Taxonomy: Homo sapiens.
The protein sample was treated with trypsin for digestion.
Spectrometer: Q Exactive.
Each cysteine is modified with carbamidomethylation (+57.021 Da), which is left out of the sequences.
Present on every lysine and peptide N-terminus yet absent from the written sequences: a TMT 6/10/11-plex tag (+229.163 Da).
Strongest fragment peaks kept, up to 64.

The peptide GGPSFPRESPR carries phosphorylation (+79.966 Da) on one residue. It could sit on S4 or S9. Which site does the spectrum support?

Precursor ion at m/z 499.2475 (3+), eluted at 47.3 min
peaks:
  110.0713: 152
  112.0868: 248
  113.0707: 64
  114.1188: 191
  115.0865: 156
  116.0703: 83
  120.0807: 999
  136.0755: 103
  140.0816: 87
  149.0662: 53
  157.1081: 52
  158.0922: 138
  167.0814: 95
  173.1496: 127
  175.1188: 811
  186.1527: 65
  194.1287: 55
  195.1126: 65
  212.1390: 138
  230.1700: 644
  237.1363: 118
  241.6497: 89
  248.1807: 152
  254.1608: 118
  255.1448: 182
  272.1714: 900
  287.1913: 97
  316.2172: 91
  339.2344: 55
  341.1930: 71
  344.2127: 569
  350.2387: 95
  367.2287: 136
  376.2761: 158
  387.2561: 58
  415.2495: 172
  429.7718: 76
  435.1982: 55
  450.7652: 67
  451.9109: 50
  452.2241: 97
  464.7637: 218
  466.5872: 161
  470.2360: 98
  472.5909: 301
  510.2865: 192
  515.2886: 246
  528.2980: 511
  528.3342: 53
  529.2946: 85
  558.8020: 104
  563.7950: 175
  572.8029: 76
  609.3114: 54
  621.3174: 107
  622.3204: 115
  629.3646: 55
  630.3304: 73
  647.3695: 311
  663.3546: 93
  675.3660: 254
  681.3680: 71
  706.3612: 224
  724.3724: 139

Fits S9, not S4: b7++ at 464.7637, b4+ at 528.2980 and b5+ at 675.3660. GGPSFPRES[Phospho]PR, with S9 as the site.

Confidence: confident
Fragment matches:
112.0868 → immonium R-NH3
120.0807 → immonium F
157.1081 → y1-H2O+
158.0922 → y1-NH3+
175.1188 → y1+
230.1700 → cleaved tag
254.1608 → y2-H2O+
255.1448 → y2-NH3+
272.1714 → y2+
287.1913 → b1+
316.2172 → a2+
341.1930 → y3-H3PO4+
344.2127 → b2+
464.7637 → b7++
466.5872 → prec-H3PO4+++
470.2360 → y4-H3PO4+
510.2865 → b4-H2O+
528.2980 → b4+
563.7950 → b9-H3PO4++
647.3695 → a5+
675.3660 → b5+